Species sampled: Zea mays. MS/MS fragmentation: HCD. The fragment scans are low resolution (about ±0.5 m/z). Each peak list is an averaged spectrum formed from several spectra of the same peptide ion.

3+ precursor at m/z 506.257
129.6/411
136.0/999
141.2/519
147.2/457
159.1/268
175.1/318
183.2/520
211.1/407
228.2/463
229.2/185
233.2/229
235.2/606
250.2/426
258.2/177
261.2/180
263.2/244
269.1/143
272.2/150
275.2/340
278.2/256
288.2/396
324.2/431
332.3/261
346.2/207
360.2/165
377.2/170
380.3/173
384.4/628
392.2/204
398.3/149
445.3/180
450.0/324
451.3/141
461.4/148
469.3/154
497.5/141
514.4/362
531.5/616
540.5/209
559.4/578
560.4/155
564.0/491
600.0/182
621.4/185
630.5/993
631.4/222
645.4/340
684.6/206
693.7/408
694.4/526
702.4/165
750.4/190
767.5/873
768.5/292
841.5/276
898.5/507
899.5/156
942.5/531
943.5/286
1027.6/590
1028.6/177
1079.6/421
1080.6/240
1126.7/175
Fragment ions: 147.2 -> y1+ +K; 559.4 -> y6+; 630.5 -> y7+ +A; 767.5 -> y8+ +H; 384.4 -> y8++; 898.5 -> y9+ +M; 450.0 -> y9++; 1027.6 -> y10+ +E; 514.4 -> y10++; 1126.7 -> y11+ +V; 564.0 -> y11++; 645.4 -> y12++ +Y; 702.4 -> y13++ +N; 228.2 -> b2+ +LN; 750.4 -> b6+; 211.1 -> b2-NH3+; 136.0 -> immonium Y; 560.4 -> y6+ isotope; 631.4 -> y7+ isotope; 768.5 -> y8+ isotope; 899.5 -> y9+ isotope; 1028.6 -> y10+ isotope
What it could be: {"LNYVEMHAGNAGIK": 0.99}
PTMs: none | Chemical formula: C66H105N19O20S | Share of listed intensity explained: 44% | Cleavages seen: 9 of 13